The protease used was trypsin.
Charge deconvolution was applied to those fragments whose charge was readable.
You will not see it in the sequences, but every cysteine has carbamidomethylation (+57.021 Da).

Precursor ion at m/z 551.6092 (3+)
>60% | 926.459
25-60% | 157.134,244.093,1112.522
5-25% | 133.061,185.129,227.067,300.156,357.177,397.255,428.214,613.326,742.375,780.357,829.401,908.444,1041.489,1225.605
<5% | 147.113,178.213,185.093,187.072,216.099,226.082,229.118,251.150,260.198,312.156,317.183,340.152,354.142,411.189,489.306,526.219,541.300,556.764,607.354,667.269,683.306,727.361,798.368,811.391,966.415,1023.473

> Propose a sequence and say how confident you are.
AIDQIADPSETDHIK [0.99]

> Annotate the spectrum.
147.113 (y1) | 157.134 (a2) | 185.093 (internal-PS) | 185.129 (b2) | 187.072 (internal-AD) | 216.099 (internal-DQ-CO) | 229.118 (internal-ID) | 244.093 (internal-DQ) | 251.150 (internal-HI) | 260.198 (y2) | 300.156 (b3) | 354.142 (internal-TDH) | 357.177 (internal-IDQ) | 397.255 (y3) | 411.189 (b4-NH3) | 428.214 (b4) | 541.300 (b5) | 556.764 (y10²⁺) | 613.326 (y5) | 667.269 (internal-PSETDH) | 727.361 (b7) | 742.375 (y6) | 811.391 (y7-H2O) | 829.401 (y7) | 908.444 (y8-H2O) | 926.459 (y8) | 1023.473 (b10-NH3) | 1041.489 (y9) | 1112.522 (y10) | 1225.605 (y11)